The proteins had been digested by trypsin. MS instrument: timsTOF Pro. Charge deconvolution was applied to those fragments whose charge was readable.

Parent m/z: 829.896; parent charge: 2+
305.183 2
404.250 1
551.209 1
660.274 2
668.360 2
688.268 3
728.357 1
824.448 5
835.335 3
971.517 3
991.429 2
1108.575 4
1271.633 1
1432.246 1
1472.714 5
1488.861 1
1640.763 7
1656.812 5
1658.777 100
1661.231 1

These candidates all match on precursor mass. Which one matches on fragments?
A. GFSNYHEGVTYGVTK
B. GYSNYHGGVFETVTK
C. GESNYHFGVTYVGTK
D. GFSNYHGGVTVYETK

GESNYHFGVTYVGTK, option C. Matched b and y ions: 5 for A, 0 for B, 12 for C and 0 for D.

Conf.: secure, 99%
Peaks accounted for:
- 305.183: y3
- 404.250: y4
- 551.209: b5
- 660.274: a6
- 668.360: y6
- 688.268: b6
- 824.448: y8
- 835.335: b7
- 971.517: y9
- 991.429: b9
- 1108.575: y10
- 1271.633: y11
- 1472.714: y13
- 1658.777: prec